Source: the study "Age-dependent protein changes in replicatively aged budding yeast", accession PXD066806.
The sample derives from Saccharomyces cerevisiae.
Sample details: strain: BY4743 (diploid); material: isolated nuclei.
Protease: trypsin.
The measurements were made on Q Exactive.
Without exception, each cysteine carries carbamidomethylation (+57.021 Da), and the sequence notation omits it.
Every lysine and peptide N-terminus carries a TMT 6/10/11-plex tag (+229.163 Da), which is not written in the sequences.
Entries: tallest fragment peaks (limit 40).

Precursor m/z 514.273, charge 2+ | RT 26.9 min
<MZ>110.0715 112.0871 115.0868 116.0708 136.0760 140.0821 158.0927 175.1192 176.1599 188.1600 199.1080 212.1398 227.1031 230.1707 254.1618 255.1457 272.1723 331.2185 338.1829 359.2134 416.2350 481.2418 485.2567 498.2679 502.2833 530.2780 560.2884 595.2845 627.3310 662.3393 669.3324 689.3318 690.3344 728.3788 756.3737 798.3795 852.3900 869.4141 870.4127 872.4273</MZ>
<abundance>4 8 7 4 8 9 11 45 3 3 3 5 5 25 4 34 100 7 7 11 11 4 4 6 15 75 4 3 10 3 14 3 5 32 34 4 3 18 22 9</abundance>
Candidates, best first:
#1 EGNPEPR	almost certain
Formula: C40[13C]4H71N12[15N]O15 | Theoretical neutral mass: 1026.5297 Da | Cleavages seen: 6 of 6 | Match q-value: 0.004 | From protein: Dihydroorotate dehydrogenase (fumarate) (URA1, P28272) | Protein positions: 54-60 | Observed mass: 1026.531 Da
Peak identities: [(175.1192, "y1"), (272.1723, "y2"), (498.2679, "y4"), (669.3324, "y6"), (359.2134, "b1"), (416.2350, "b2"), (530.2780, "b3"), (627.3310, "b4"), (756.3737, "b5"), (158.0927, "y1-NH3"), (254.1618, "y2-H2O"), (255.1457, "y2-NH3"), (481.2418, "y4-NH3"), (595.2845, "y5-NH3"), (331.2185, "a1"), (502.2833, "a3"), (728.3788, "a5"), (199.1080, "int(PE-CO)"), (227.1031, "int(PE)"), (112.0871, "imm. R-NH3"), (230.1707, "intact tag")]